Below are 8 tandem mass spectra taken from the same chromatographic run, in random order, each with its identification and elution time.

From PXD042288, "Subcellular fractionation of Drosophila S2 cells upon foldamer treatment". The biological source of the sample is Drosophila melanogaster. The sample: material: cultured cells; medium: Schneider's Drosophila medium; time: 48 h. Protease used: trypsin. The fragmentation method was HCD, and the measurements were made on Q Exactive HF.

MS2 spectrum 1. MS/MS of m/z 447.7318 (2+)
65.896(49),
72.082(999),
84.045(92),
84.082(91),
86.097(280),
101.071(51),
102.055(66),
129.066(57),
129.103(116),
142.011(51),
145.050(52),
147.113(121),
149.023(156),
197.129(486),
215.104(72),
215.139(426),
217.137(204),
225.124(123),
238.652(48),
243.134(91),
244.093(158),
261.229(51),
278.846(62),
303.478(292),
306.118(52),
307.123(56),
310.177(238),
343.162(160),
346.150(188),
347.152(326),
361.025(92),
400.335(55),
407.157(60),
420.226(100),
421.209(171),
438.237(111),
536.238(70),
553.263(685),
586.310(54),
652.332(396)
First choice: ELVDQYK
Match probability: 0.99
Fragment matches: 147.113 y1, 310.177 y2, 438.237 y3, 553.263 y4, 652.332 y5, 243.134 b2, 129.103 y1-H2O, 420.226 y3-H2O, 421.209 y3-NH3, 536.238 y4-NH3, 225.124 b2-H2O, 102.055 a1, 215.139 a2, 215.104 internal-VD, 244.093 internal-DQ, 343.162 internal-VDQ, 407.157 internal-DQY, 72.082 V immonium, 84.045 E-H2O immonium, 84.082 K-NH3 immonium, 86.097 L/I immonium, 101.071 Q immonium
RT (min): 31.0

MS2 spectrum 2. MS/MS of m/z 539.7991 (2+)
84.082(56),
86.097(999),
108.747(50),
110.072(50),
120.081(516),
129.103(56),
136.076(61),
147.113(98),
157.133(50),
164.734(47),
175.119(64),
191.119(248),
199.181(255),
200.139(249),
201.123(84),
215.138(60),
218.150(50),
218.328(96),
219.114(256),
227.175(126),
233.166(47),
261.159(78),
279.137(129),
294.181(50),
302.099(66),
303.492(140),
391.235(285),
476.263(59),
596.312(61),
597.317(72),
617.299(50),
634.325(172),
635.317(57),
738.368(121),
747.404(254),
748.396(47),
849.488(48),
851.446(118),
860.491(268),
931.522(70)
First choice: FAIINEPFK
Match probability: 0.99
Fragment matches: 147.113 y1, 294.181 y2, 391.235 y3, 634.325 y5, 747.404 y6, 860.491 y7, 931.522 y8, 219.114 b2, 129.103 y1-H2O, 617.299 y5-NH3, 191.119 a2, 199.181 internal-II-CO, 227.175 internal-II, 84.082 K-NH3 immonium, 86.097 L/I immonium, 120.081 F immonium
RT (min): 51.2

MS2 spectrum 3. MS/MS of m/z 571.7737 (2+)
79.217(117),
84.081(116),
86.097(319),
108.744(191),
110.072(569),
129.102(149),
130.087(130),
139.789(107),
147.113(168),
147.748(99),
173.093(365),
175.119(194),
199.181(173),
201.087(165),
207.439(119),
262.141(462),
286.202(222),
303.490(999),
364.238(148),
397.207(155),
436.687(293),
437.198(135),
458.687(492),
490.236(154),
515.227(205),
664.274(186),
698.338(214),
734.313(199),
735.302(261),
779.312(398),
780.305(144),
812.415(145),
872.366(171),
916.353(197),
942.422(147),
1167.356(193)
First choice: LLHDEASDDK
Match probability: 0.90
Fragment matches: 147.113 y1, 262.141 y2, 664.274 y6, 779.312 y7, 916.353 y8, 458.687 y8 2+, 515.227 y9 2+, 364.238 b3, 129.102 y1-H2O, 130.087 y1-NH3, 199.181 a2, 173.093 internal-EA-CO, 201.087 internal-EA, 84.081 K-NH3 immonium, 86.097 L/I immonium, 110.072 H immonium
RT (min): 23.5

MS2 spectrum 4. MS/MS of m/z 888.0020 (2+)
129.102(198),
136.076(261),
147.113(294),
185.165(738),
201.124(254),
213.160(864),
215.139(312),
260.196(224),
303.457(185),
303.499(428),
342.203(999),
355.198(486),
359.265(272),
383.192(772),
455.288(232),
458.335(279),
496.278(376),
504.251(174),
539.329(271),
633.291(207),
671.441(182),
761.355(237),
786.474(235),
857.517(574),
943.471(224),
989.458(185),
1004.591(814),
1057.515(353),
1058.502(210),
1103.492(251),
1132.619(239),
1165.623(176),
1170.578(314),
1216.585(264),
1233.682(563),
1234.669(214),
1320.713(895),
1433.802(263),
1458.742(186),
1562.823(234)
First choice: LVELSTQFADNVVVLK
Match probability: 0.99
Fragment matches: 147.113 y1, 260.196 y2, 359.265 y3, 458.335 y4, 671.441 y6, 786.474 y7, 857.517 y8, 1004.591 y9, 1233.682 y11, 1320.713 y12, 1433.802 y13, 1562.823 y14, 213.160 b2, 342.203 b3, 455.288 b4, 129.102 y1-H2O, 185.165 a2, 201.124 internal-LS
RT (min): 60.2

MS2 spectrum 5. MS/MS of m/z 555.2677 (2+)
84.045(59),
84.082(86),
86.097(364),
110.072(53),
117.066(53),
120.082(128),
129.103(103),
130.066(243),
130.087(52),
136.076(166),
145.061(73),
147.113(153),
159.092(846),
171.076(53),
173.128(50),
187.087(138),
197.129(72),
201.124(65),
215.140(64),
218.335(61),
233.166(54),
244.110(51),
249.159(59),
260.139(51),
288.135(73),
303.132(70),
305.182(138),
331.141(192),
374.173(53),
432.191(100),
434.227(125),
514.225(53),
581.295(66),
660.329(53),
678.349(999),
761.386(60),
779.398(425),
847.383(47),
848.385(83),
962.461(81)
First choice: SGWTPFEGTK
Match probability: 0.99
Fragment matches: 147.113 y1, 305.182 y3, 434.227 y4, 581.295 y5, 678.349 y6, 779.398 y7, 145.061 b2, 331.141 b3, 432.191 b4, 129.103 y1-H2O, 130.087 y1-NH3, 761.386 y7-H2O, 117.066 a2, 244.110 internal-GW, 260.139 internal-WT-CO, 288.135 internal-WT, 374.173 internal-PFE, 84.045 E-H2O immonium, 84.082 K-NH3 immonium, 120.082 F immonium, 159.092 W immonium
RT (min): 43.3

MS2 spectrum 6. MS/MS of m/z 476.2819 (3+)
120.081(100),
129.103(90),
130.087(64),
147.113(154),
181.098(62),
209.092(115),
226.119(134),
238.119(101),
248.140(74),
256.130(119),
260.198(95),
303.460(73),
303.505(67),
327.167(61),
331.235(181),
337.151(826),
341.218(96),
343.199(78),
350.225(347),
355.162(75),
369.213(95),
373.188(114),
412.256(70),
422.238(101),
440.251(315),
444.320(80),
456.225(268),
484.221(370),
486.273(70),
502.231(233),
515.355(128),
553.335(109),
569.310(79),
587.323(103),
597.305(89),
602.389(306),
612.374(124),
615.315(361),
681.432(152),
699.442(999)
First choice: EPQFIIPSAIAIK
Match probability: 0.99
Fragment matches: 147.113 y1, 260.198 y2, 331.235 y3, 444.320 y4, 515.355 y5, 602.389 y6, 699.442 y7, 350.225 y7 2+, 355.162 b3, 502.231 b4, 615.315 b5, 129.103 y1-H2O, 130.087 y1-NH3, 681.432 y7-H2O, 341.218 y7-H2O 2+, 209.092 b2-H2O, 337.151 b3-H2O, 484.221 b4-H2O, 597.305 b5-H2O, 327.167 a3, 587.323 a5, 226.119 internal-PQ, 238.119 internal-PSA-H2O, 256.130 internal-PSA, 343.199 internal-SAIA, 369.213 internal-IPSA, 373.188 internal-PQF, 440.251 internal-PSAIA, 486.273 internal-PQFI, 553.335 internal-PSAIAI, 120.081 F immonium
RT (min): 59.1

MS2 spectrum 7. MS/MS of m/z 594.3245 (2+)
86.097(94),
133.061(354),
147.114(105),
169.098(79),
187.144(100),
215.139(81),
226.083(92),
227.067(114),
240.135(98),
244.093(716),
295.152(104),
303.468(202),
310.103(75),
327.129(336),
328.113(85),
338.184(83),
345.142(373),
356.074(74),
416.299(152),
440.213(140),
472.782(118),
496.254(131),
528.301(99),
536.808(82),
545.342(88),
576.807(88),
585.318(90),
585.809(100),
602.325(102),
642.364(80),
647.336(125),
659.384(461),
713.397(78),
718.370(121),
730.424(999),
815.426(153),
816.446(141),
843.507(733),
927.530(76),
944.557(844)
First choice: DQTLANELRK
Match probability: 0.99
Fragment matches: 147.114 y1, 416.299 y3, 545.342 y4, 659.384 y5, 730.424 y6, 843.507 y7, 944.557 y8, 472.782 y8 2+, 536.808 y9 2+, 244.093 b2, 345.142 b3, 642.364 y5-NH3, 713.397 y6-NH3, 927.530 y8-NH3, 528.301 y9-NH3 2+, 226.083 b2-H2O, 227.067 b2-NH3, 327.129 b3-H2O, 328.113 b3-NH3, 440.213 b4-H2O, 585.318 precursor-H2O 2+, 585.809 precursor-NH3 2+, 187.144 internal-TL-CO, 215.139 internal-TL, 86.097 L/I immonium
RT (min): 31.8

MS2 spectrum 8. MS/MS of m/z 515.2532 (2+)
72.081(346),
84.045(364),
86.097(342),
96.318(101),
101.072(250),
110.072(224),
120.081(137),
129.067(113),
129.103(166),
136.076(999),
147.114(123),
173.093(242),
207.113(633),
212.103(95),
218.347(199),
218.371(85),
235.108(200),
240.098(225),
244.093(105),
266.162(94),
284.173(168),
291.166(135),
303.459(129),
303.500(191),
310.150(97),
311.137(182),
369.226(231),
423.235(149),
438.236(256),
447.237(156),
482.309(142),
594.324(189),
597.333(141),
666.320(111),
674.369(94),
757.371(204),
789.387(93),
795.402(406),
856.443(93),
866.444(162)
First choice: YASNGVFGSK
Match probability: 0.99
Fragment matches: 147.114 y1, 291.166 y3, 438.236 y4, 594.324 y6, 795.402 y8, 866.444 y9, 235.108 b2, 129.103 y1-H2O, 207.113 a2, 72.081 V immonium, 120.081 F immonium, 136.076 Y immonium
RT (min): 31.3